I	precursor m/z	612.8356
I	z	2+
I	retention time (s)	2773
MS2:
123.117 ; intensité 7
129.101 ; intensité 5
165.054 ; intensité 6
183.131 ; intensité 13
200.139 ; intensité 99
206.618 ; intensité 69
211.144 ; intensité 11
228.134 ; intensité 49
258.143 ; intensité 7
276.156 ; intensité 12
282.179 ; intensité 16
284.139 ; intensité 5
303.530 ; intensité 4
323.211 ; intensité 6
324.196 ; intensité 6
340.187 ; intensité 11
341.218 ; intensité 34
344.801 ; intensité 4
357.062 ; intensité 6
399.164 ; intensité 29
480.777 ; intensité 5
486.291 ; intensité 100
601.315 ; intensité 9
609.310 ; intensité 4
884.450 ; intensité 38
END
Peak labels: y2 276.156 | y4 486.291 | y5 601.315 | y7 884.450 | b2 228.134 | b3 341.218 | y1-18 129.101 | y2-18 258.143 | b3-18 323.211 | a2 200.139 | internal LP 211.144 | internal PW 284.139 | internal PLE 340.187 | internal PWD 399.164
ID: NLLPWDPLEK
Certainty: 99%
Modified residues: none; Backbone bonds with an ion: 5 of 9; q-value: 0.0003; Protein match: Serine hydroxymethyltransferase (glyA, Q8U039); Position in protein: 348-357; Taxon: Pyrococcus furiosus; Order not shown by the fragments: N1-L2, P4-W5, P7-L8, E9-K10

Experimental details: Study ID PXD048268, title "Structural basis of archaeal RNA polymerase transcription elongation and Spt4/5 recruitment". The sample was sourced from Pyrococcus furiosus. His-tag pulldown on MagneHis beads from lysed cells, acetone precipitation, SDS-PAGE with 23 gel slices, in-gel trypsin digestion, C18 nanoLC, Q Exactive HF DDA Top30; Mascot-merged results per lane. Sample details: material: His-tag affinity eluate from cell lysate; genotype: His-tagged rpoD (RNA polymerase subunit D); treatment: pulldown bait: His-tagged RNA polymerase; time: 12 hours growth; medium: half-strength SME with yeast extract, peptone, pyruvate; setting: 95 °C, anaerobic. For digestion, trypsin was used. MS instrument: Q Exactive HF.